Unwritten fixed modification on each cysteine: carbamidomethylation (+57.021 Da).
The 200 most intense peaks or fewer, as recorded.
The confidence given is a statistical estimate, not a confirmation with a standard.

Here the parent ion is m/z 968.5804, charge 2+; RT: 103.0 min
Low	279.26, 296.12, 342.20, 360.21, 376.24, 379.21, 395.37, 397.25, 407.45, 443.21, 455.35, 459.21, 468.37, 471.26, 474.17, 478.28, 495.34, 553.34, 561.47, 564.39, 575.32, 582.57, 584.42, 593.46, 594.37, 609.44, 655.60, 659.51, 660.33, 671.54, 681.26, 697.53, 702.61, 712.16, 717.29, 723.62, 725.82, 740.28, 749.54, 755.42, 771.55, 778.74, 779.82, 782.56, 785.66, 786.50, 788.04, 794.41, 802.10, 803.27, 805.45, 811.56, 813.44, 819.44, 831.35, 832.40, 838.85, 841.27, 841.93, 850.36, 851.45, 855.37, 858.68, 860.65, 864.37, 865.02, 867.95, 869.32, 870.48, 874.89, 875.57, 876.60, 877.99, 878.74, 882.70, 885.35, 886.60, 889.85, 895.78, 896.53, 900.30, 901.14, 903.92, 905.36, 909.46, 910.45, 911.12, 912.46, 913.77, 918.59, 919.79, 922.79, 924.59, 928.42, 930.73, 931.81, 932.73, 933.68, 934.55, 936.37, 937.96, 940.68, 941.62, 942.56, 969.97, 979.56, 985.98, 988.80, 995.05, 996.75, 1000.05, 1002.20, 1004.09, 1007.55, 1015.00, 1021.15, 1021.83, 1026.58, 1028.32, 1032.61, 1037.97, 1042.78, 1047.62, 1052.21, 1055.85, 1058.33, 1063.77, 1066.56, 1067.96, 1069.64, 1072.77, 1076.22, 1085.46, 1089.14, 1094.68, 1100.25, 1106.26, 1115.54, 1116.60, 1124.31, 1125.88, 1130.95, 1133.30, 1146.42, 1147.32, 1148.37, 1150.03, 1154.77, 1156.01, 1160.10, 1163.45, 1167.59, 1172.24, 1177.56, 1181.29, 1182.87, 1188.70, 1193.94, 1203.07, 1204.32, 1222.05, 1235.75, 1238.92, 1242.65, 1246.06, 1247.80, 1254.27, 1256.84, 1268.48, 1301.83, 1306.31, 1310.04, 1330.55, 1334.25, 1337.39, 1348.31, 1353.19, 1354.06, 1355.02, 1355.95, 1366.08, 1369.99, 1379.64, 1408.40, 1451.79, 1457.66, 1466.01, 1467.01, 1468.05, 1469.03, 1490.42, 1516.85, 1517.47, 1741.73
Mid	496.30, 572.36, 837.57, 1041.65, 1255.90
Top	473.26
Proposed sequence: GKPSVIVTITENILPNLK
Estimated confidence: 90%
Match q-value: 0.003
From protein: ATP-dependent 6-phosphofructokinase (pfkA, Q601D3)
Protein's organism: Mesomycoplasma hyopneumoniae
Precursor neutral mass: 1935.146 Da
Order not fixed by the main ion series: G1-I6, T10-L14, P15-K18
Peak assignments: 1041.65 [y(9)] | 1154.77 [y(10)] | 1255.90 [y(11)] | 1355.02 [y(12)] | 1466.01 [b(14)] | 922.79 [y(8)-H2O] | 1042.78 [y(9) iso1] | 1256.84 [y(11) iso1] | 1355.95 [y(12) iso1] | 1467.01 [b(14) iso1]

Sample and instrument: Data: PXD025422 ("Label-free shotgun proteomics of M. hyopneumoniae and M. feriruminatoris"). The study's record names Mesomycoplasma hyopneumoniae 232 and Mycoplasma feriruminatoris. Experimental condition: strain: 232; material: cells; medium: Hayflick medium without glucose with 0.5% sodium pyruvate; time: 48 h growth. Proteolytic enzyme: trypsin. Data were collected with CID fragmentation on LTQ Orbitrap Velos. Fragment tolerance: 0.5 m/z.